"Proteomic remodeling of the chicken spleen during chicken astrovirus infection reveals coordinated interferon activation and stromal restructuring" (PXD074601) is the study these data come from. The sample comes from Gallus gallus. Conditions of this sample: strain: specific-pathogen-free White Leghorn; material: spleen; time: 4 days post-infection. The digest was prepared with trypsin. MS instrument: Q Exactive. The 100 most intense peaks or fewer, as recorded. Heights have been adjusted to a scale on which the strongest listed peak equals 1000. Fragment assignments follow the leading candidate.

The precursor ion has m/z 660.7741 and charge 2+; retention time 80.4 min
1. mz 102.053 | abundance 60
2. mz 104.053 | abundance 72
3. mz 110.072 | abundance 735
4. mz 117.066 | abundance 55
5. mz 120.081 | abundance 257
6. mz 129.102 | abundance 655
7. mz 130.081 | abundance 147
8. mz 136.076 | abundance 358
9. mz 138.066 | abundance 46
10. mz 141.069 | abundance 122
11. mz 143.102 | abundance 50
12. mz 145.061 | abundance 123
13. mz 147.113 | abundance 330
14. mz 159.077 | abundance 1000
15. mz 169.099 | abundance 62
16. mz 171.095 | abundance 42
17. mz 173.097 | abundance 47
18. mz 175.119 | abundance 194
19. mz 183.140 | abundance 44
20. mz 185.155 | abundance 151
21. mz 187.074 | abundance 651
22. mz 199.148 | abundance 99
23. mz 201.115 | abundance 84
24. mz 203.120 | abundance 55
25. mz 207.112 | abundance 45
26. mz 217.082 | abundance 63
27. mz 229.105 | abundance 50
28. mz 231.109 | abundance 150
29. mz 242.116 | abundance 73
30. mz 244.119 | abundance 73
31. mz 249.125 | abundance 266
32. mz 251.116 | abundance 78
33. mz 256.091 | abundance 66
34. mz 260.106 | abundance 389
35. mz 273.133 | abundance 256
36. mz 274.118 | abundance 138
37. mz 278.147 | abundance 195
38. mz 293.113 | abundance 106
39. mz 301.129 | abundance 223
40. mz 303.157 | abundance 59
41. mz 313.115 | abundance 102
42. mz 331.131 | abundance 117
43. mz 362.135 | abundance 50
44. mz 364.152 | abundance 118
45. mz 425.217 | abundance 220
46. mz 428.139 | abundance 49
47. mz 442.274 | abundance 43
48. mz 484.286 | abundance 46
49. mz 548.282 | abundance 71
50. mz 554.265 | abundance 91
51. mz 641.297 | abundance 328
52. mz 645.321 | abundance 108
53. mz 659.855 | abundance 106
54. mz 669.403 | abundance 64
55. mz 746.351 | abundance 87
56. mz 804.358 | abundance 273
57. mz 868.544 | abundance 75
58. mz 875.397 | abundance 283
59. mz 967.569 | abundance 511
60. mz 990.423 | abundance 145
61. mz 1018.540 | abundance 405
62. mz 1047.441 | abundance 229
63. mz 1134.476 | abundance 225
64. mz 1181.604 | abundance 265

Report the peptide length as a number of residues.
Number of residues: 12.

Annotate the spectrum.
- imm M, 104.05
- int SG-CO, 117.07
- imm F, 120.08
- y1-H2O, 129.10
- imm Y, 136.08
- int SG, 145.06
- y1, 147.11
- a2, 159.08
- b2, 187.07
- int SE, 217.08
- b3-H2O, 256.09
- b4-H2O, 313.12
- int SEF, 364.15
- y3, 425.22
- b5-H2O, 428.14
- y4, 554.27
- y5, 641.30
- y6, 804.36
- y7, 875.40
- y8, 990.42
- y9, 1047.44
- y10, 1134.48

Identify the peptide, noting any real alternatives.
- DASGDAYSEFMK [0.99]